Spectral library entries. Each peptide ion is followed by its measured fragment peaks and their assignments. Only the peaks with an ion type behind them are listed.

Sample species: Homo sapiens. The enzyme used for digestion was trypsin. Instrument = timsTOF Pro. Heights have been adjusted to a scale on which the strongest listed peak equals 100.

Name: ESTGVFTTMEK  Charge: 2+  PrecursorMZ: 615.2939
258.1459|4 [y2-H2O+]
276.1581|10 [y2+]
300.1228|5 [b3-H2O+]
357.1392|18 [b4-H2O+]
375.1533|5 [b4+]
407.1948|11 [y3+]
428.2155|17 [y7++]
456.2101|7 [b5-H2O+]
508.2480|18 [y4+]
609.2920|29 [y5+]
756.3591|100 [y6+]
855.4243|18 [y7+]
912.4464|47 [y8+]
1013.4951|16 [y9+]
Probability correct: 0.99